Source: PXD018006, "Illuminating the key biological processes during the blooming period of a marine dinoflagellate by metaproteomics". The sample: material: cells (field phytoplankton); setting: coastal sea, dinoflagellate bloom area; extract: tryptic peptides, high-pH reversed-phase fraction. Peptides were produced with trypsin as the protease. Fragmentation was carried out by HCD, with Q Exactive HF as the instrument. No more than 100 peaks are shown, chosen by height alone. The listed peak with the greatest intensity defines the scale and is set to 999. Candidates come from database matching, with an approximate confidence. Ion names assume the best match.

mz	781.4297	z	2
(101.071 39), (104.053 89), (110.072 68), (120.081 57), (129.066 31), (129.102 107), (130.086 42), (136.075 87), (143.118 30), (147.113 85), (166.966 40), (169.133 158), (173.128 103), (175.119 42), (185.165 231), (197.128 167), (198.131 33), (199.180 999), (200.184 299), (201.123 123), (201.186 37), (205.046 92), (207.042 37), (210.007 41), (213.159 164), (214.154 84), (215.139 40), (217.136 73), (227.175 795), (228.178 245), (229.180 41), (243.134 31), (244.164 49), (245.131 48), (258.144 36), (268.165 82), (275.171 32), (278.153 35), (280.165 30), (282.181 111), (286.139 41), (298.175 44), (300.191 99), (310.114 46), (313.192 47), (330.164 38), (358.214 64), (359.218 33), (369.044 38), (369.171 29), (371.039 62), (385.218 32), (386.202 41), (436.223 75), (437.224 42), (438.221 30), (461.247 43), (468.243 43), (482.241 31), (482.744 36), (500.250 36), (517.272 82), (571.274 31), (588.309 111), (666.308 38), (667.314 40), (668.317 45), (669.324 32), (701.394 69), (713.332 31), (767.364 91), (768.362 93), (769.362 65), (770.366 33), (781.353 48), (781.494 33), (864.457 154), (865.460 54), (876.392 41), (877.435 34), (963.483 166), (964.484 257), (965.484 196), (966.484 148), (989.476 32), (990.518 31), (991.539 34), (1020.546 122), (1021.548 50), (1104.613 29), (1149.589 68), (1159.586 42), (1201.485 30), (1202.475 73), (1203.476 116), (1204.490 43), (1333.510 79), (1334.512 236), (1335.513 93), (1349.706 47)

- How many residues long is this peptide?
  Length: 14 residues.

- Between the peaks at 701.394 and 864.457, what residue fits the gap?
  For a gap of 163.063, the match is tyrosine (Y), with residue mass 163.063.

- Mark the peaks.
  [(101.071, "immonium Q"), (129.102, "y1-H2O"), (130.086, "y1-NH3"), (136.075, "immonium Y"), (147.113, "y1"), (185.165, "a2"), (213.159, "b2"), (258.144, "y2-NH3"), (275.171, "y2"), (282.181, "b3-H2O"), (286.139, "int EGV"), (300.191, "b3"), (330.164, "int SLE"), (385.218, "y3-H2O"), (386.202, "y3-NH3"), (500.250, "y4-NH3"), (517.272, "y4"), (588.309, "y5"), (701.394, "y6"), (864.457, "y7"), (865.460, "y7 M+1"), (1020.546, "y9"), (1021.548, "y9 M+1"), (1149.589, "y10"), (1349.706, "y12")]

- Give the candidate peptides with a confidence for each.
  VLSLEGVYLANQQK [0.99]